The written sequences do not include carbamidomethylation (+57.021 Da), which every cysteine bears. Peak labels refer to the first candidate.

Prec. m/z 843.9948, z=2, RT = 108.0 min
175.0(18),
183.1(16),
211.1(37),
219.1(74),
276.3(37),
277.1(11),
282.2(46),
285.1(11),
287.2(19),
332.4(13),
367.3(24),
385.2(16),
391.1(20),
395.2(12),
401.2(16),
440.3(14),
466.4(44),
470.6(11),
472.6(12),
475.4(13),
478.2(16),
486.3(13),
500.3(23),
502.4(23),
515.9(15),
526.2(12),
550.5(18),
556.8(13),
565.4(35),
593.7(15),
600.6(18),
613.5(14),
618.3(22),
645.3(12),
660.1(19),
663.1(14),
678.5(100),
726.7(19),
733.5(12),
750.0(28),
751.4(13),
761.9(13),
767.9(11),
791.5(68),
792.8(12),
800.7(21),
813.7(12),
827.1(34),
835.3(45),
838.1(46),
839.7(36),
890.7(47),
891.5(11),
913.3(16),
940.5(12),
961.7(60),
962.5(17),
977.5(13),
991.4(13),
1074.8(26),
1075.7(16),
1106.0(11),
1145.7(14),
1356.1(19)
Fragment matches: 276.3 y2, 391.1 y3, 478.2 y4, 678.5 y6, 791.5 y7, 890.7 y8, 961.7 y9, 1074.8 y10, 1145.7 y11, 1356.1 y13, 219.1 b2, 332.4 b3, 613.5 b6, 726.7 b7, 835.3 precursor-H2O++, 891.5 y8 iso1, 962.5 y9 iso1, 1075.7 y10 iso1
Call: AFIPLAIAVLTVSDTR (99%)
Mods: none | Calculated monoisotopic mass: 1685.9716 Da | Error: +2.0 ppm | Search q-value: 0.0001 | Stretches of unproven order: A1-F2, P4-L5, T11-V12, T15-R16

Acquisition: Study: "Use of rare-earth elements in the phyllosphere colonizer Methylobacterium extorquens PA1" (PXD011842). Biological source: Methylorubrum extorquens PA1. Digest: trypsin. Instrument: Orbitrap Fusion, HCD. Fragment m/z values are accurate only to about 0.5.